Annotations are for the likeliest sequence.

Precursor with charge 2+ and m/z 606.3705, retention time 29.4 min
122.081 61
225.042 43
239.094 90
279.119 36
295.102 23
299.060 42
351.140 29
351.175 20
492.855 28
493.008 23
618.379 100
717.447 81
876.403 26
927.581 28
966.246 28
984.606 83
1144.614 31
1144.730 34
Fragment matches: y6 = 618.379, y7 = 717.447, y9 = 927.581, y10 = 984.606
Top candidate: INGPLVTITGVK (strong)
Theoretical neutral mass: 1210.7285 Da
Precursor mass error: -1.7 ppm
Matched intensity: 36%
Bonds covered: 4 of 11
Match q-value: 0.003
From protein: Vacuolar ATP synthase subunit B (SS50377_13022, V6LQL3)
Residues: 14-25
Protein's organism: Spironucleus salmonicida
Precursor neutral mass: 1210.726 Da
Residues the ladder does not order: I1-N2, P4-L5, T7-K12

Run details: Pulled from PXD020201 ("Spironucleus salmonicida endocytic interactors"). organism=Spironucleus salmonicida. The sample was digested using trypsin. The instrument used was Orbitrap Fusion Lumos.